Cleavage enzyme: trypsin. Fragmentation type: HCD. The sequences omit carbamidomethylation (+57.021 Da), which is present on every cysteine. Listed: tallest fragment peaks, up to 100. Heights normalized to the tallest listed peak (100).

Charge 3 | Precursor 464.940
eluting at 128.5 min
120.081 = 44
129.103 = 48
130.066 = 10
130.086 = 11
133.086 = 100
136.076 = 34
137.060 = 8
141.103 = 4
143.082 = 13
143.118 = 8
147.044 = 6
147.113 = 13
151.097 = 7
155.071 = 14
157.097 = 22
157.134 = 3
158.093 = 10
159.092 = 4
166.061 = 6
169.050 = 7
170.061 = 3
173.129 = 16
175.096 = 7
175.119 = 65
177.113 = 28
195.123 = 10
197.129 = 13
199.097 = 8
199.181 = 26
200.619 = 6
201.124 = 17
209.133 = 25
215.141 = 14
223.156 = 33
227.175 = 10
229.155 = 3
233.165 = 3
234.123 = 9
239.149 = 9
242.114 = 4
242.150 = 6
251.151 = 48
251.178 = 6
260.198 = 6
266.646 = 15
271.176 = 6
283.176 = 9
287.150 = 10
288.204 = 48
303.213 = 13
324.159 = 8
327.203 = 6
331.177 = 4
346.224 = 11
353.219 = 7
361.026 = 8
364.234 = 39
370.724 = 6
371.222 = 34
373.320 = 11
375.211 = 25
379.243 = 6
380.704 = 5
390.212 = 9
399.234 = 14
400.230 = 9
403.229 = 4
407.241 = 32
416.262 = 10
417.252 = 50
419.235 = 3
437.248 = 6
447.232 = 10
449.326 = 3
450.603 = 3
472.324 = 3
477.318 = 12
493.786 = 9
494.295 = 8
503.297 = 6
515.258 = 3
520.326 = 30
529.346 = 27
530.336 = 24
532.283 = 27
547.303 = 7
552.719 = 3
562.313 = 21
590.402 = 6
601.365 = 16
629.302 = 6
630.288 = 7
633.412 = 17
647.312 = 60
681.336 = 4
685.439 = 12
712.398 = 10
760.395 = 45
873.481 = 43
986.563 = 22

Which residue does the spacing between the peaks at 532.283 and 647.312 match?
Between the peaks lies a gap of 115.029, matching aspartate (D), for which the residue mass is 115.027.

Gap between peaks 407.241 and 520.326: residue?
Gap: 113.085 | Match: leucine or isoleucine (L/I) | Residue mass: 113.084

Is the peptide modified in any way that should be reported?
Yes. Present: carbamylation on the N-terminus.

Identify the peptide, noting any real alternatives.
[Carbamyl]-LLHIIIDDNKR
Posterior probability: 0.90
Other possibilities: none

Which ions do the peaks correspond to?
y1 at 175.119; y5 at 647.312; a1 at 129.103; y6 at 760.395; y7 at 873.481; internal LHI at 364.234; b3 at 407.241; b4 at 520.326; y4 at 532.283; y3^2 at 209.133; y9^3 at 375.211; b1 at 157.097; y8 at 986.563; y9^2 at 562.313; b5 at 633.412; y4^2 at 266.646; y2 at 303.213; internal LHII at 477.318; y1-NH3 at 158.093; y8^2 at 493.786; y3-NH3 at 400.230; y5^2 at 324.159; y5-NH3 at 630.288; y5-H2O at 629.302; y3-NH3^2 at 200.619; y7^2 at 437.248; a3 at 379.243; y6^2 at 380.704; y4-NH3 at 515.258